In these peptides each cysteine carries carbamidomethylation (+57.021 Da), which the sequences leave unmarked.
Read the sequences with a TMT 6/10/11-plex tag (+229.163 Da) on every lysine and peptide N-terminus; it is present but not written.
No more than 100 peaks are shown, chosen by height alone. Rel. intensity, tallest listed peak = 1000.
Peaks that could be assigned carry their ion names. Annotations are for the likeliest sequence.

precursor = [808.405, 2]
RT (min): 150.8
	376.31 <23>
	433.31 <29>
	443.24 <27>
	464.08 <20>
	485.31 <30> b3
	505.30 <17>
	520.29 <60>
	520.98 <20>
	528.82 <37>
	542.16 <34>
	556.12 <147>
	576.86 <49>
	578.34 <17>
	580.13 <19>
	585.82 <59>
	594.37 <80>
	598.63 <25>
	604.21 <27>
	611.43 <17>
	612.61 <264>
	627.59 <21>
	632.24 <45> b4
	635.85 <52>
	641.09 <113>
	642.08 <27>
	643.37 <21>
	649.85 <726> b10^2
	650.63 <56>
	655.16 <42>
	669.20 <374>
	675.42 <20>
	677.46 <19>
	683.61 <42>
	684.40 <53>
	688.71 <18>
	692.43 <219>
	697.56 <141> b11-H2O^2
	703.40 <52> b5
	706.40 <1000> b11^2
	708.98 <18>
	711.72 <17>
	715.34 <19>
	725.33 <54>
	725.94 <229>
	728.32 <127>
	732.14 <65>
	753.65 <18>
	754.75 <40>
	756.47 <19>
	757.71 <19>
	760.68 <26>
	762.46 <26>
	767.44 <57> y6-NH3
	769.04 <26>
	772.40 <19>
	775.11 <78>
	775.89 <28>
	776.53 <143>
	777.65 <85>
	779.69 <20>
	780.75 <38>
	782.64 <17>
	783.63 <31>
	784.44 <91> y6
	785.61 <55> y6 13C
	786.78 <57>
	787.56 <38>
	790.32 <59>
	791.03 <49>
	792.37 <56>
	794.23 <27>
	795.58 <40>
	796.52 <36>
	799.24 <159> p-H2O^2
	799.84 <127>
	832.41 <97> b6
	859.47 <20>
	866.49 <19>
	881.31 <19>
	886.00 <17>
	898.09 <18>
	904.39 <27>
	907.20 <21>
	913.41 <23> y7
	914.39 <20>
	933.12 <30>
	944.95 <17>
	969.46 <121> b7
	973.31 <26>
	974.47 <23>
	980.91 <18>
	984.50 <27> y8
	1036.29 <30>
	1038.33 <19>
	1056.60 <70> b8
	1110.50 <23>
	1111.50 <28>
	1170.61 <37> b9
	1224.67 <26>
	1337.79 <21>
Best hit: TGPFAEHSNQLW
Estimated probability: 99%
Matched intensity: 40% | Protein match: Serine/threonine-protein phosphatase 2A activator (Ptpa, A0ABK0L0P6) | Protein positions: 265-276 | Measured neutral mass: 1614.795 Da | Termini: one end was not made by the enzyme | Stretches of unproven order: T1-P3

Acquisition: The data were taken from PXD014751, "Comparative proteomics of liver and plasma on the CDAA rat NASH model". The sample analysed here came from Rattus norvegicus. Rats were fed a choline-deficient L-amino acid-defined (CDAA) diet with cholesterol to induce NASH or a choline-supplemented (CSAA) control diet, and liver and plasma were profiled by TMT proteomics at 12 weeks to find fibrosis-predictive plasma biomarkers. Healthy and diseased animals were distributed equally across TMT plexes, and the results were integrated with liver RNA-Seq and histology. Protease for the digest: trypsin. The measurements used Orbitrap Fusion Lumos as the mass spectrometer and CID for fragmentation. MS2 resolution: low (0.5 m/z tolerance).